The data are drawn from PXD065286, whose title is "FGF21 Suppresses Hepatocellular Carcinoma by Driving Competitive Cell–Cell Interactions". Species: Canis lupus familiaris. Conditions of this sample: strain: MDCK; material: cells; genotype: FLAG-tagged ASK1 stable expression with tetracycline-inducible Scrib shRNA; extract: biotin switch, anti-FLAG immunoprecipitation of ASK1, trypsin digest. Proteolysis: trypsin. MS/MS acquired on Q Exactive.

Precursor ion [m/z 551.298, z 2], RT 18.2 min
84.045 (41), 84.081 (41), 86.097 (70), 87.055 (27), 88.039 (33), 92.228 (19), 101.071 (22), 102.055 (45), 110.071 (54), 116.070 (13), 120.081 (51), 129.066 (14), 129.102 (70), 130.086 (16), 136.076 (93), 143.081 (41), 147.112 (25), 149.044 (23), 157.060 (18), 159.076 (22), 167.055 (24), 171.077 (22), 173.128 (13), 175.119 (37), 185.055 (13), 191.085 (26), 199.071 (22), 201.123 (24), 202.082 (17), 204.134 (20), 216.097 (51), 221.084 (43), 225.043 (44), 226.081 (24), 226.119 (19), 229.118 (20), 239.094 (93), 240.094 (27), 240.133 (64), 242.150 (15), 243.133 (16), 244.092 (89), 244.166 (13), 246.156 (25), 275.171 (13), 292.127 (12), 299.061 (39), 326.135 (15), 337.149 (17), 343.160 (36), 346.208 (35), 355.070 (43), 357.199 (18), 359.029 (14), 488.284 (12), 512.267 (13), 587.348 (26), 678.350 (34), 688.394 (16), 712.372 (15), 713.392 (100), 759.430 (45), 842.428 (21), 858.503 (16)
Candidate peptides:
#1 NEVATLQAAGK (confidence 0.99)
Modified residues: none; Formula: C46H80N14O17; Bond coverage: 8 of 10; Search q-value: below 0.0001; Taxon: Canis lupus; Observed mass: 1100.581 Da; Order not fixed by the main ion series: N1-E2, L6-Q7
Fragment ions:
* 244.092 = b2
* 86.097 = imm. L/I
* 129.102 = y1-H2O
* 216.097 = a2
* 102.055 = imm. E
* 759.430 = y8
* 84.081 = imm. K-NH3
* 84.045 = imm. E-H2O
* 343.160 = b3
* 346.208 = y4
* 87.055 = a1
* 587.348 = y6
* 147.112 = y1
* 226.081 = b2-H2O
* 101.071 = imm. Q
* 204.134 = y2
* 688.394 = y7
* 858.503 = y9
* 130.086 = y1-NH3
* 326.135 = b3-NH3
* 275.171 = y3